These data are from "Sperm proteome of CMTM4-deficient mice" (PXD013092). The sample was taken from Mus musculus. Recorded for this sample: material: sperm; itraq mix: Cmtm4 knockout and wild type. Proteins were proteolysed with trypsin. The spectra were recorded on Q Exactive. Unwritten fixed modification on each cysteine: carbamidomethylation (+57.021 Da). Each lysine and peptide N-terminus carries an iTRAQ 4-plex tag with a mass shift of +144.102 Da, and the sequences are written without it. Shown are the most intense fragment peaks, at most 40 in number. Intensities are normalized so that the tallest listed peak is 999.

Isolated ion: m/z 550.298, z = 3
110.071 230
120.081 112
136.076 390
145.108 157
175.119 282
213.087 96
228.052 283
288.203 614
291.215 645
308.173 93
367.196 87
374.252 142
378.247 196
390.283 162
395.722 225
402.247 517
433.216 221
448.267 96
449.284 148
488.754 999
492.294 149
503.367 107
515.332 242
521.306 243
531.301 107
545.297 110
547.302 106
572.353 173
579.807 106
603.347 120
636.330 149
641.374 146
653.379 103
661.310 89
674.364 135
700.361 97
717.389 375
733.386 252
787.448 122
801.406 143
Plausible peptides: {"GSLLGCSINISDIR": "confident"}
PTMs: only the fixed ones
Molecular formula: C66[13C]3H121N20[15N]O23S
Theoretical neutral mass: 1647.8736 Da
Matched intensity: 33%
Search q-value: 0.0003
Observed mass: 1647.872 Da
Fragment annotation: [(145.108, "cleaved tag"), (175.119, "y1"), (288.203, "y2"), (374.252, "a3"), (402.247, "b3"), (515.332, "b4"), (572.353, "b5"), (603.347, "y5"), (700.361, "y6-NH3"), (717.389, "y6"), (801.406, "b7-H2O")]